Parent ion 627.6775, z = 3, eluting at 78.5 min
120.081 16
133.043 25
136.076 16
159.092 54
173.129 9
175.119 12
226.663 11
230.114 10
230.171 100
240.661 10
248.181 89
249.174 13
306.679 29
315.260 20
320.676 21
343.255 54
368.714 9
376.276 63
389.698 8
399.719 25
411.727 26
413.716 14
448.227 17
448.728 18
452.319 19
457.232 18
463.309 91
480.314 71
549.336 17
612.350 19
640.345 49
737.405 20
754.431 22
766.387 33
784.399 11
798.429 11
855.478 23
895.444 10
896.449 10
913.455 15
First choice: [TMT6plex]-LHC[Carbamidomethyl]WSLTQYSK[TMT6plex], probability 0.99
Mods: a TMT 6/10/11-plex tag on the N-terminus, carbamidomethylation on C3 and a TMT 6/10/11-plex tag on K11; Elemental formula: C80[13C]8H135N19[15N]2O22S; Theoretical neutral mass: 1880.0020 Da; Error: +4.6 ppm; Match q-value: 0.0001; Species: Mus musculus; Neutral mass: 1880.011 Da; Stretches of unproven order: Q8-Y9
Fragment ions:
230.171 tag ion
463.309 y_2
480.314 b_2
376.276 y_1
343.255 b_1
159.092 imm. W
640.345 b_3
133.043 imm. C(cam)
855.478 y_5
754.431 y_4
320.676 b_3++
315.260 a_1
737.405 y_4-NH3
612.350 a_3
452.319 a_2
457.232 b_5++
448.728 b_5-H2O++ M+1
448.227 b_5-H2O++
136.076 imm. Y
913.455 b_5
413.716 b_4++
896.449 b_5-H2O M+1
895.444 b_5-H2O
240.661 b_2++
230.114 TQ internal
368.714 y_4-H2O++

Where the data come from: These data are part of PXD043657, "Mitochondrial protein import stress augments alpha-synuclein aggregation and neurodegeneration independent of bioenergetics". The sample is from Mus musculus. Conditions of this sample: material: spinal cord, Triton X-100 insoluble fraction; extract: 0.5% Triton X-100 insoluble fraction. For digestion, trypsin was used. The instrument was Orbitrap Fusion Lumos.